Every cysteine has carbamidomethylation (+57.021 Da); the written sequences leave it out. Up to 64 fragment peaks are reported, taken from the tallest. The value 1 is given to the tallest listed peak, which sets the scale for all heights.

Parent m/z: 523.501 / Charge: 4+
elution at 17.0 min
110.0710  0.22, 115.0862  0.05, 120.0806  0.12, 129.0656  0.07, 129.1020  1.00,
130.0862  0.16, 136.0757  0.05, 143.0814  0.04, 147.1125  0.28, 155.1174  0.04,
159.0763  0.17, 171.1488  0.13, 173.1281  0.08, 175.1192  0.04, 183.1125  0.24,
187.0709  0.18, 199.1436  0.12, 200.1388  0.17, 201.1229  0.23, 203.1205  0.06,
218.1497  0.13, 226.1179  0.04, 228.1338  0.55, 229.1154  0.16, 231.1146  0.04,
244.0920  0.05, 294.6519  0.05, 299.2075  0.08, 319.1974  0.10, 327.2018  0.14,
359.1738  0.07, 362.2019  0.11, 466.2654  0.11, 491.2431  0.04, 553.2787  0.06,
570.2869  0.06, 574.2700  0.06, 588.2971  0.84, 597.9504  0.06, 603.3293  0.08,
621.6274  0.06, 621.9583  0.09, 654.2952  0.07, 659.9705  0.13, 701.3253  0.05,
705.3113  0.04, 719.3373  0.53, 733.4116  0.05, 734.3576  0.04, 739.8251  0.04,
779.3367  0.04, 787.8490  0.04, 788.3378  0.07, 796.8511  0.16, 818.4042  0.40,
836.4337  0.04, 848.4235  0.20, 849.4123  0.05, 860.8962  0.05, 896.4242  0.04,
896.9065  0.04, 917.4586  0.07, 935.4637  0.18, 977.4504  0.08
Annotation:
* 147.1125 = y1
* 218.1497 = y2
* 319.1974 = y3
* 466.2654 = y4
* 603.3293 = y5
* 734.3576 = y6
* 848.4235 = y7
* 977.4504 = y8
* 553.2787 = y9++
* 739.8251 = y12++
* 796.8511 = y13++
* 860.8962 = y14++
* 574.2700 = y14+++
* 896.4242 = y15++
* 597.9504 = y15+++
* 621.6274 = y16+++
* 659.9705 = y17+++
* 229.1154 = b2
* 129.1020 = y1-H2O
* 130.0862 = y1-NH3
* 200.1388 = y2-H2O
* 359.1738 = y6-NH3++
* 787.8490 = y13-H2O++
* 788.3378 = y13-NH3++
* 201.1229 = a2
* 110.0710 = imm H
* 120.0806 = imm F
* 621.9583 = y16+++ M+1
Call: IDAAKNEEDKENMHFTAK
Assignment confidence: very strong
Calculated monoisotopic mass: 2089.9739 Da | Share of listed intensity explained: 45% | Bonds covered: 15 of 17 | Neutral mass: 2089.975 Da
Probable co-eluting peptide: GAVVMPEGTGK (2+, m/z 523.27): b2 129.0656, b3 228.1338, b4 327.2018, y4 362.2019, y5 491.2431, y6 588.2971, y7 719.3373, y8 818.4042

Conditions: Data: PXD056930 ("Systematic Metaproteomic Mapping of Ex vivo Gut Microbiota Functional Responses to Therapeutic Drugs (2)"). Sample details: organism: human gut metagenome; material: feces (ex vivo cultured gut microbiota). Digestion was done with trypsin. Instrument = Orbitrap Exploris 480; fragmentation = HCD.